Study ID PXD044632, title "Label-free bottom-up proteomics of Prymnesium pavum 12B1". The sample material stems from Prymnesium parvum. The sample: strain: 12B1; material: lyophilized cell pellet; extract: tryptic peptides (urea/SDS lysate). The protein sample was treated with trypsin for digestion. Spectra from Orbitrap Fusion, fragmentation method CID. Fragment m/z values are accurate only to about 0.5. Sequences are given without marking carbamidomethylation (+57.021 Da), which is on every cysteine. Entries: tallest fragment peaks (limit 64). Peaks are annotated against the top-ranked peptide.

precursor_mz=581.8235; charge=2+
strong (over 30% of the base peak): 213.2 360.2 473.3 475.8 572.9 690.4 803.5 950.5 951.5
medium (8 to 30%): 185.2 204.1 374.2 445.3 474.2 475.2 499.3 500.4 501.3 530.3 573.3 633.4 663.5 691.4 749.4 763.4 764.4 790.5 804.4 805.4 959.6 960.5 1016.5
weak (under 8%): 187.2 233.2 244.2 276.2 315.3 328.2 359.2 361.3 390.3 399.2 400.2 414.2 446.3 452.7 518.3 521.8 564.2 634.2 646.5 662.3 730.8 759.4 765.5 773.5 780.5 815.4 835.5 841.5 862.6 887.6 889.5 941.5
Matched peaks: a2 = 185.2 | y2-17 = 187.2 | y2 = 204.1 | b2 = 213.2 | b3 = 360.2 | b3 13C = 361.3 | y4 = 390.3 | a4 = 445.3 | b4 = 473.3 | b4 13C = 474.2 | y9(2+) = 475.8 | y5 = 518.3 | b5 = 530.3 | precursor-18(2+) = 572.9 | y6 = 633.4 | y7 = 690.4 | y7 13C = 691.4 | b7 = 773.5 | y8 = 803.5 | y8 13C = 804.4 | b9-18 = 941.5 | y9 = 950.5 | y9 13C = 951.5 | b9 = 959.6 | b10 = 1016.5
Match: LVFIGDQSVGK (confidence 0.99)
PTMs: none | Organism: Prymnesium parvum | Residues whose order the peaks leave open: L1-V2, S8-V9